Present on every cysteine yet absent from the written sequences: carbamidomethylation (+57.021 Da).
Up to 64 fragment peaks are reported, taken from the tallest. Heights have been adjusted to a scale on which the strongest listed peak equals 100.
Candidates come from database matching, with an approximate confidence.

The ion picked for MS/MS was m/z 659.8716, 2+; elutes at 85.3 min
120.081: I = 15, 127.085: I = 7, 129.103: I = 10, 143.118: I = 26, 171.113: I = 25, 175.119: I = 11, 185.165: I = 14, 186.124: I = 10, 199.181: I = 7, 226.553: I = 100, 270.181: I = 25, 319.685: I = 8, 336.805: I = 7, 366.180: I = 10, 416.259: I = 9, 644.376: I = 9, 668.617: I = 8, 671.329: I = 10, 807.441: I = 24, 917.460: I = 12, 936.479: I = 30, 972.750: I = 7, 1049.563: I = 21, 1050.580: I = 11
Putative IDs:
* AVVLEYLDQLR - very high, 99%
Mods: none
Intensity explained: 43%
Backbone bonds with an ion: 7 of 10
Protein match: ABC transporter substrate-binding protein (CBS1_09695, A0ABX5QTY2)
Organism: Fervidobacterium changbaicum
Peptide ends: one end was not made by the enzyme
Order taken from the database: A1-V2, L7-D8, Q9-L10
Peak labels:
120.081: I = 15 ?, 127.085: I = 7 ?, 129.103: I = 10 ?, 143.118: I = 26 a2, 171.113: I = 25 b2, 175.119: I = 11 y1, 185.165: I = 14 ?, 186.124: I = 10 ?, 199.181: I = 7 ?, 226.553: I = 100 ?, 270.181: I = 25 b3, 319.685: I = 8 ?, 336.805: I = 7 ?, 366.180: I = 10 ?, 416.259: I = 9 y3, 644.376: I = 9 y5, 668.617: I = 8 ?, 671.329: I = 10 ?, 807.441: I = 24 y6, 917.460: I = 12 ?, 936.479: I = 30 y7, 972.750: I = 7 ?, 1049.563: I = 21 y8, 1050.580: I = 11 ?

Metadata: Biological source: Fervidobacterium changbaicum. Bead-beating protein extraction, short SDS-PAGE migration, single band excision, cysteine alkylation, trypsin digestion; Exploris 480 data-dependent acquisition, label-free spectral counting. Sample details: strain: CBS-1; genome: CP026721. The protease here was trypsin. Data acquired on Orbitrap Exploris 480.